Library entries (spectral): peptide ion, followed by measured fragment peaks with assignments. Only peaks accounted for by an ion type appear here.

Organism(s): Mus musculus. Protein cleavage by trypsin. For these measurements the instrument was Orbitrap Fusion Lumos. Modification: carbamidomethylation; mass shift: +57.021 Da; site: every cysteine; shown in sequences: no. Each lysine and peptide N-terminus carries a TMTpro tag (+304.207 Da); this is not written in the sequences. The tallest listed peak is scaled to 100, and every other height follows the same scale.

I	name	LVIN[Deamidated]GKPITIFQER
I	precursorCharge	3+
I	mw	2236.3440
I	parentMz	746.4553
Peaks
120.080,26 Imm-F
158.092,9 y1-NH3
175.119,39 y1
305.214,50 intact tag
312.192,8 int(PIT)
390.303,32 a1
418.298,100 b1
489.373,9 a2
517.366,57 b2
579.288,14 y4
605.357,8 int(N[Deamidated]GK)
630.451,22 b3
692.372,12 y5
793.419,15 y6
802.501,14 b5
804.451,22 y11²⁺
1003.556,71 y8
1234.800,30 b6
1492.879,99 y10
1607.903,24 y11
1720.989,19 y12
2237.354,46 prec
Reliability: 98%